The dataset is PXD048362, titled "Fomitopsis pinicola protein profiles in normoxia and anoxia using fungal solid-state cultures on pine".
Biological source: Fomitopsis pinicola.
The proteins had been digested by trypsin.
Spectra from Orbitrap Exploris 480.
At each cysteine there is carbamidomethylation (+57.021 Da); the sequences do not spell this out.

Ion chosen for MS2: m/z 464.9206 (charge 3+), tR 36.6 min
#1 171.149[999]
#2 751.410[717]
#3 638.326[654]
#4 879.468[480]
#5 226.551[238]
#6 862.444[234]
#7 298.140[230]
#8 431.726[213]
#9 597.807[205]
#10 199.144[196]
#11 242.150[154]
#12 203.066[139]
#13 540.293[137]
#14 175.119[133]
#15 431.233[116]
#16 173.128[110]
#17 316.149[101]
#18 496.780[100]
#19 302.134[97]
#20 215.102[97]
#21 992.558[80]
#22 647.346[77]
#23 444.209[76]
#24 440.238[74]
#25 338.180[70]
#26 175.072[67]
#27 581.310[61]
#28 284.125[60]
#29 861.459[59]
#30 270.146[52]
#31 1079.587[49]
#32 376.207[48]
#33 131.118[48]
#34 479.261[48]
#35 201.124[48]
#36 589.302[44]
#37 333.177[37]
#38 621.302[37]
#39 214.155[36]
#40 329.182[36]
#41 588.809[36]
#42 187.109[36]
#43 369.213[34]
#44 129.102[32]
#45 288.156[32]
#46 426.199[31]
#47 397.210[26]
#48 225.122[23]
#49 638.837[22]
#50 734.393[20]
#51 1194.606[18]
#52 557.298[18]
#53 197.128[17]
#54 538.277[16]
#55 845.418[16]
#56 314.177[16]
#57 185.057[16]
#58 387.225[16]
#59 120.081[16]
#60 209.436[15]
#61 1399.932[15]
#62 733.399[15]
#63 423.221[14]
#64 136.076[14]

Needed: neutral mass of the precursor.
1391.740 Da = 3 × (m/z − 1.00728).

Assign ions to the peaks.
| m/z | ion |
|---|---|
| 175.12 | y1 +R |
| 338.18 | y2 +Y |
| 581.31 | y4 +DK |
| 638.33 | y5 +G |
| 751.41 | y6 +L |
| 376.21 | y6++ |
| 879.47 | y7 +Q |
| 440.24 | y7++ |
| 992.56 | y8 +L |
| 496.78 | y8++ |
| 1079.59 | y9 +S |
| 540.29 | y9++ |
| 1194.61 | y10 +D |
| 597.81 | y10++ |
| 647.35 | y11++ +V |
| 199.14 | b2 +VV |
| 314.18 | b3 +D |
| 621.30 | y5-NH3 |
| 733.40 | y6-H2O |
| 734.39 | y6-NH3 |
| 861.46 | y7-H2O |
| 862.44 | y7-NH3 |
| 431.23 | y7-H2O++ |
| 431.73 | y7-NH3++ |
| 588.81 | y10-H2O++ |
| 589.30 | y10-NH3++ |
| 638.84 | y11-NH3++ |
| 171.15 | a2 |
| 173.13 | SL-CO internal |
| 175.07 | DS-CO internal |
| 185.06 | DS-H2O internal |
| 187.11 | VD-CO internal |
| 201.12 | SL internal |
| 203.07 | DS internal |
| 214.16 | LQ-CO internal |
| 215.10 | VD internal |
| 242.15 | LQ internal |
| 284.13 | VDS-H2O internal |
| 298.14 | DSL-H2O internal |
| 302.13 | VDS internal |
| 316.15 | DSL internal |
| 329.18 | SLQ internal |
| 444.21 | DSLQ internal |
| 136.08 | Imm-Y |

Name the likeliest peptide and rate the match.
{"VVDSLQLGDKYR": "99%"}

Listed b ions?
b2 and b3.

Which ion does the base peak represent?
The annotation at m/z 171.149 is a2, which stands for the first 2 residues (VV), charge 1+, minus CO.

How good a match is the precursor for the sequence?
Calculation gives m/z 464.9209, hence an error of -0.7 ppm.

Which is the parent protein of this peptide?
1-Cys peroxiredoxin (DAEQUDRAFT_720771, A0A165U965, Daedalea quercina), residues 167 to 178; the same sequence is also encoded elsewhere (other genes: 1).